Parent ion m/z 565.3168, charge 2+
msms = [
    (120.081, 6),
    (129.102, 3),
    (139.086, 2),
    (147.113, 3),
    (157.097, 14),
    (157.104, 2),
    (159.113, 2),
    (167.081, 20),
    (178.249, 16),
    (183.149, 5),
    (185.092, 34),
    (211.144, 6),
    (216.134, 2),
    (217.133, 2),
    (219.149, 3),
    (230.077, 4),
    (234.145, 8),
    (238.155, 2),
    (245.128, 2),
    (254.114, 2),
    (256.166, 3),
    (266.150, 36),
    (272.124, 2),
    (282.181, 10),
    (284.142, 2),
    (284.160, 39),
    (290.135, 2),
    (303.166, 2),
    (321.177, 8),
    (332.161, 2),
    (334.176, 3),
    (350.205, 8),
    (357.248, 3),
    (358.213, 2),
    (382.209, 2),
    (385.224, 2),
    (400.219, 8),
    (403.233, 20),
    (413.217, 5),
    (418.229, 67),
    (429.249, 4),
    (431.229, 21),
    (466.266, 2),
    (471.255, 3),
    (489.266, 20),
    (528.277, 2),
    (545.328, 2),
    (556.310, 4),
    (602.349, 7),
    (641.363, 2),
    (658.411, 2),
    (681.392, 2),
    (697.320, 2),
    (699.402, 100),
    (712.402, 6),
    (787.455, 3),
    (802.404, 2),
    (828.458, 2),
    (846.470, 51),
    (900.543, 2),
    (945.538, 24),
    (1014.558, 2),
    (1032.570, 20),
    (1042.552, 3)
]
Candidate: PSVFPLAPSSK, firm, 99%
Error: +1.0 ppm
Cleavages seen: 10 of 10
Order not shown by the fragments: none
Peak labels: 120.081 is F immonium; 129.102 is y1-H2O; 147.113 is y1; 157.097 is a2; 167.081 is b2-H2O; 183.149 is internal-PL-CO; 185.092 is b2; 211.144 is internal-PL; 216.134 is y2-H2O; 217.133 is internal-FP-CO; 234.145 is y2; 245.128 is internal-FP; 254.114 is internal-PSS-H2O; 256.166 is a3; 266.150 is b3-H2O; 272.124 is internal-PSS; 282.181 is internal-PLA; 284.160 is b3; 303.166 is y3-H2O; 321.177 is y3; 334.176 is internal-SVF; 350.205 is y7^2; 358.213 is internal-FPL; 400.219 is y4-H2O; 403.233 is a4; 413.217 is b4-H2O; 418.229 is y4; 429.249 is internal-FPLA; 431.229 is b4; 466.266 is internal-PLAPS; 471.255 is y5-H2O; 489.266 is y5; 528.277 is b5; 556.310 is prec-H2O^2; 602.349 is y6; 641.363 is b6; 681.392 is y7-H2O; 699.402 is y7; 712.402 is b7; 828.458 is y8-H2O; 846.470 is y8; 945.538 is y9; 1014.558 is y10-H2O; 1032.570 is y10

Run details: This one is from Homo sapiens. Experimental condition: material: blood plasma IgG; clinical group: healthy control. Proteins were cut into peptides with trypsin. The instrument in this experiment was Orbitrap Fusion Lumos; ions were fragmented by HCD.